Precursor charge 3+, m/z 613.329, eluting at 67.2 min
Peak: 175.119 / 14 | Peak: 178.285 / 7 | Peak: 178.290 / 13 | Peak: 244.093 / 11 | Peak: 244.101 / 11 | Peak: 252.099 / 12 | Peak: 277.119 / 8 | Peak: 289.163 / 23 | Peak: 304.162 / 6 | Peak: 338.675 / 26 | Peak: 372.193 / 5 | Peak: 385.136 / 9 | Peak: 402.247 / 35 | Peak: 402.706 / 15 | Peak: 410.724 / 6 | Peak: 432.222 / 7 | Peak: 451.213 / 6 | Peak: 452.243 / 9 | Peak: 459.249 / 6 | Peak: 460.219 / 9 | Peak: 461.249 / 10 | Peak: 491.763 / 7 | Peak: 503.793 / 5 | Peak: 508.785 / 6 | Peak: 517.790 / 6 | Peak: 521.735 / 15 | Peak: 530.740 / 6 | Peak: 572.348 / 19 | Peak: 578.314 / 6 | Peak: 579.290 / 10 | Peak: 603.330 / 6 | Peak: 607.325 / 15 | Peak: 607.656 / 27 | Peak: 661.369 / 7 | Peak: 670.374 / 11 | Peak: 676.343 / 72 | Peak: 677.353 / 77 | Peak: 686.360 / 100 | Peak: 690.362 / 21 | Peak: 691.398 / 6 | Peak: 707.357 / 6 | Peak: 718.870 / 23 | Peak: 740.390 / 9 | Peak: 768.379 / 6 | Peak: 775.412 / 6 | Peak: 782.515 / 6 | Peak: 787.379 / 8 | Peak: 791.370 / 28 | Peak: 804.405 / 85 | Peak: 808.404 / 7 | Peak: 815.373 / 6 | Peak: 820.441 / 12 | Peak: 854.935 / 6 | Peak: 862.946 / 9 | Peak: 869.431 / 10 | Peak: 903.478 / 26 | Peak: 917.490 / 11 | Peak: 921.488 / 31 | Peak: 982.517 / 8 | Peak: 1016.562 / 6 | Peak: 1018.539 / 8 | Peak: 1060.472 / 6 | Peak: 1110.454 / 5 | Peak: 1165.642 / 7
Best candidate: no reliable match

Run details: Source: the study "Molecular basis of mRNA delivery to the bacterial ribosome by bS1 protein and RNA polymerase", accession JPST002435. Sample species: Escherichia coli. The sample: fraction: peptide SEC fraction 9. The protease here was trypsin. Fragmentation was carried out by HCD, with Orbitrap Fusion Lumos as the instrument.